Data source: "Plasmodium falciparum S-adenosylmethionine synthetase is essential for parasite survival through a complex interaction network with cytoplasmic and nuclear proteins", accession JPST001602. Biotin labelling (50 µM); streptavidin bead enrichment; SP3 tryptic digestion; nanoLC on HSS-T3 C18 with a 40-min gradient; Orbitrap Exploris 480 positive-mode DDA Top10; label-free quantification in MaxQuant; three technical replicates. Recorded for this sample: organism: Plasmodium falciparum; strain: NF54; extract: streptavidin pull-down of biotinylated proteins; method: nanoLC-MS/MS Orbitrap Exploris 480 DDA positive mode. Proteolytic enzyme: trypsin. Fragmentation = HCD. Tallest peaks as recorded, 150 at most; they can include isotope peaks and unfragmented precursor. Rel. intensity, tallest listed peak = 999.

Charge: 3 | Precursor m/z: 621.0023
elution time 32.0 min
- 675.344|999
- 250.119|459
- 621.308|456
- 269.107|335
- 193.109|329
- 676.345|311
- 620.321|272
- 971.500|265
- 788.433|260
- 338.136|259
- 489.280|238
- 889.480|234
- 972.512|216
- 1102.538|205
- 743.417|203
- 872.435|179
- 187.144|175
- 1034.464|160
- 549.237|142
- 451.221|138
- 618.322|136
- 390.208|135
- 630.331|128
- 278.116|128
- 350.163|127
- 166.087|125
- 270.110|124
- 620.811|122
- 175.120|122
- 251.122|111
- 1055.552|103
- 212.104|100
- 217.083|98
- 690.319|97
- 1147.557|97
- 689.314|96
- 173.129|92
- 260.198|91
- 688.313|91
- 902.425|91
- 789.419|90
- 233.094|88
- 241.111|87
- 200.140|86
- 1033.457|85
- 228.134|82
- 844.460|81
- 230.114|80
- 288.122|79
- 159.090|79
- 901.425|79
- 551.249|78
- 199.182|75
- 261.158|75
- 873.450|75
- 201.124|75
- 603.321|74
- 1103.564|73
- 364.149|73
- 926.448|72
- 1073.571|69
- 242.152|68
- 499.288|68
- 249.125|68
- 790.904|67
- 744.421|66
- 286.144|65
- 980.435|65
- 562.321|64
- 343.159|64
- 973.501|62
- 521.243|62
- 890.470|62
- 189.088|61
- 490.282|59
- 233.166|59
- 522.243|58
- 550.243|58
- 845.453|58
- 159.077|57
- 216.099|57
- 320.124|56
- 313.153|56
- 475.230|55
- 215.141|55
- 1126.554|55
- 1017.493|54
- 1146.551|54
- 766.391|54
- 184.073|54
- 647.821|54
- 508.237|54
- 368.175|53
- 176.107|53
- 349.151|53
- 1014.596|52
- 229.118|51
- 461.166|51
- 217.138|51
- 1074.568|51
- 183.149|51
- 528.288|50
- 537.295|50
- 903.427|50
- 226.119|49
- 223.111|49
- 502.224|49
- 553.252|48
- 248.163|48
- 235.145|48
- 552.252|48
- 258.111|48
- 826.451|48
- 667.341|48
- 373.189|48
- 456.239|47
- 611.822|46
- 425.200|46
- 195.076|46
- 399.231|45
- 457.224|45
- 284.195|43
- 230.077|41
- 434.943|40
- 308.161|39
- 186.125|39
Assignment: KIEQMITQTLGEVSQR, probability 99%
Formula: C78H137N23O27S; Matched intensity: 26%; Bond coverage: 11 of 15; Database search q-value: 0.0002
Annotated peaks:
175.12 → y(1)
390.21 → y(3)
489.28 → y(4)
618.32 → y(5)
675.34 → y(6)
788.43 → y(7)
889.48 → y(8)
499.29 → b(4)
630.33 → b(5)
743.42 → b(6)
844.46 → b(7)
1073.57 → b(9)
537.30 → b(9)++
373.19 → y(3)-NH3
826.45 → b(7)-H2O
1055.55 → b(9)-H2O
528.29 → b(9)-H2O++
490.28 → y(4) 13C
676.35 → y(6) 13C
744.42 → b(6) 13C
1074.57 → b(9) 13C
Looks chimeric with: NYASEFLMNVHGDMTK (3+, m/z 619.62): y(2) 248.16, b(2) 278.12, b(3) 349.15, y(5) 551.25, y(6) 688.31, y(8) 901.43